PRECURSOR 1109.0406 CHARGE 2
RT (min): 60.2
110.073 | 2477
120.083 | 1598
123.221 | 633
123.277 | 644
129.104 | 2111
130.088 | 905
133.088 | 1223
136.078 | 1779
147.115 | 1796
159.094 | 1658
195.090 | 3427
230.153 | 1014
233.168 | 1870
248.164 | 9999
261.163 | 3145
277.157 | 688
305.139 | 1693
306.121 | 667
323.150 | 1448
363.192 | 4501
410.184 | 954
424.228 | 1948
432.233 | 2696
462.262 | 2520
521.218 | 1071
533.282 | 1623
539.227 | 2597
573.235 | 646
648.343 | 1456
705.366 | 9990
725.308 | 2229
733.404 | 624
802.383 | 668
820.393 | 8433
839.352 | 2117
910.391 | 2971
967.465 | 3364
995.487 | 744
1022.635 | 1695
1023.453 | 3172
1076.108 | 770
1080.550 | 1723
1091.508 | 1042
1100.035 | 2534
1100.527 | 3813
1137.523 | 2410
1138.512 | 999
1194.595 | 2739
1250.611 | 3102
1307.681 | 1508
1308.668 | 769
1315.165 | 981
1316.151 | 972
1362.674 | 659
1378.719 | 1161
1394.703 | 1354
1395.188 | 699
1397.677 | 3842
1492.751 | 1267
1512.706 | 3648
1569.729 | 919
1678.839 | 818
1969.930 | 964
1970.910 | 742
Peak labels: y2+ 248.164; y6+ 705.366; y7+ 820.393; y3+ 363.192; b12+ 1397.677; prec-NH3++ 1100.527; b13+ 1512.706; b2+ 195.090; y8+ 967.465; internal-LF 261.163; b11+ 1250.611; b8+ 910.391; y10+ 1194.595; b5+ 539.227; prec-H2O++ 1100.035; y4+ 462.262; immonium H 110.073; b10+ 1137.523; b6+ 725.308; b7+ 839.352; y1-H2O+ 129.104; internal-LF-CO 233.168; y1+ 147.115; y9+ 1080.550; b3-H2O+ 305.139; immonium W 159.094; immonium F 120.083; y11+ 1307.681; y5+ 648.343; b3+ 323.150; y13+ 1492.751; y12+ 1378.719; b5-H2O+ 521.218; y2-H2O+ 230.153; b4+ 410.184; b14+ 1569.729; y1-NH3+ 130.088; y14+ 1678.839; y7-H2O+ 802.383; b3-NH3+ 306.121
Rank 1: HGQSEWNALNLFN(+0.98)GWVDTK
Probability correct: 99%
PTMs: deamidation on N13; Chemical formula: C100H141N27O31; Calculated mass: 2216.0287 Da; Mass error: +17.1 ppm; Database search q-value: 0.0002

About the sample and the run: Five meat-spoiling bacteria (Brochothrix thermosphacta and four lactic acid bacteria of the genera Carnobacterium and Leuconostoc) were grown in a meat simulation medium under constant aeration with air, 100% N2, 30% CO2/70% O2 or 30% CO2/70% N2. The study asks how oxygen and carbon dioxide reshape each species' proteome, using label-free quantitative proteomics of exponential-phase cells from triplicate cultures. Conditions of this sample: material: bacterial cells; medium: meat simulation medium; time: exponential growth phase. Cleavage enzyme: trypsin. Spectra from Q Exactive HF-X, fragmentation method HCD.